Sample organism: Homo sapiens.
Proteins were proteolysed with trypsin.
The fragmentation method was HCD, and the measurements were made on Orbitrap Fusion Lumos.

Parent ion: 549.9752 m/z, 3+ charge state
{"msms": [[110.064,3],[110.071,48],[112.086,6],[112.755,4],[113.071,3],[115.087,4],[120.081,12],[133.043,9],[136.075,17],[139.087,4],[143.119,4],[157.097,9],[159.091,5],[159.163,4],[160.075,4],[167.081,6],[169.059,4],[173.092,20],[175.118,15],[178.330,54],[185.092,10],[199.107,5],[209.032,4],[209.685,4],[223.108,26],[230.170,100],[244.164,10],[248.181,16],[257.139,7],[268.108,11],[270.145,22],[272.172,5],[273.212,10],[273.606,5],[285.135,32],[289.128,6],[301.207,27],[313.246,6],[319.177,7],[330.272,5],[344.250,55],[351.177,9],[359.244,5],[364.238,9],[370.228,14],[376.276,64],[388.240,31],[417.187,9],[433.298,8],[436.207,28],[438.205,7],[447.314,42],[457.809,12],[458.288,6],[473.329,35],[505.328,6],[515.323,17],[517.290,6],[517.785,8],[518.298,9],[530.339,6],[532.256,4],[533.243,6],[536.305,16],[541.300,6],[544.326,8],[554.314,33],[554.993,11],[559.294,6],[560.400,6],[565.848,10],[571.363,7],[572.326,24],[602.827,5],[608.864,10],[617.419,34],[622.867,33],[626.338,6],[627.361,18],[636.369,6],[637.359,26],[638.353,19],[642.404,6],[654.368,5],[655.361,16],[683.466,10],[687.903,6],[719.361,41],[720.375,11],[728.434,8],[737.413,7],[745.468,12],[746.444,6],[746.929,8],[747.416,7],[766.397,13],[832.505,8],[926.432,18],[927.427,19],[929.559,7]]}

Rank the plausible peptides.
[TMT6plex]-SAPSM[Oxidation]PSQGLAK[TMT6plex] (secure)

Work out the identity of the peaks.
230.170 (whole tag), 370.228 (b2-H2O), 376.276 (y1), 388.240 (b2), 447.314 (y2), 554.314 (b4-H2O), 560.400 (y3), 572.326 (b4), 617.419 (y4), 655.361 (b5-CH4SO), 719.361 (b5), 832.505 (y6), 929.559 (y7)